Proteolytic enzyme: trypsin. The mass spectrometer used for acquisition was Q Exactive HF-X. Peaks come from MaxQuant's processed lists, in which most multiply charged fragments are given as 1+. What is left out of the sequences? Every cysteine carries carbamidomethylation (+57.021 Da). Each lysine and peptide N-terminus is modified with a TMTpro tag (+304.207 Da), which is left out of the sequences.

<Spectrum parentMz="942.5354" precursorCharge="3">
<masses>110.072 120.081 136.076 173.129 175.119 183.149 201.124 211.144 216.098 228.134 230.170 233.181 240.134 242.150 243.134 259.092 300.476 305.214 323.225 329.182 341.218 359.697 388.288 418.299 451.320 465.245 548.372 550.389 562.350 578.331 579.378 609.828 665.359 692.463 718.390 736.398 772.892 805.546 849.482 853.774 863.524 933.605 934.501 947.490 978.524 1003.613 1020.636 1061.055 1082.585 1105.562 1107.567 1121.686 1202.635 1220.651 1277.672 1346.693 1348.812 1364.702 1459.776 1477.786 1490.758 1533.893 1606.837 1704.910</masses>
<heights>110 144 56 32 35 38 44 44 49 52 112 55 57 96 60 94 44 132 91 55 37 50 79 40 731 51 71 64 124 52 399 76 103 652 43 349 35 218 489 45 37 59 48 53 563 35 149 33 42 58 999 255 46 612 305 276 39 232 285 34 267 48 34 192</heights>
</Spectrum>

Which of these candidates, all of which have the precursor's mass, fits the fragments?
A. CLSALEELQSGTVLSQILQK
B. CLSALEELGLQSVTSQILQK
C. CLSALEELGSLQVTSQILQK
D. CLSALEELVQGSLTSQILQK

Choose C, CLSALEELGSLQVTSQILQK. A count of matched b and y ions gives 14 for A, 17 for B, 20 for C and 16 for D.

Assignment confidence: 99%
Peak labels: 173.13 = internal LS-CO; 201.12 = internal LS; 216.10 = internal SQ; 228.13 = internal QV; 242.15 = internal LQ; 243.13 = internal LE; 259.09 = internal EE; 305.21 = whole tag; 329.18 = internal SLQ; 341.22 = internal LQV; 451.32 = y(1); 465.25 = b(1); 562.35 = y(2)-NH3; 578.33 = b(2); 579.38 = y(2); 665.36 = b(3); 692.46 = y(3); 718.39 = b(4)-H2O; 736.40 = b(4); 805.55 = y(4); 849.48 = b(5); 933.61 = y(5); 978.52 = b(6); 1003.61 = y(6)-NH3; 1020.64 = y(6); 1107.57 = b(7); 1121.69 = y(7); 1202.64 = b(8)-H2O; 1220.65 = b(8); 1277.67 = b(9); 1346.69 = b(10)-H2O; 1348.81 = y(9); 1364.70 = b(10); 1459.78 = b(11)-H2O; 1477.79 = b(11); 1704.91 = b(13)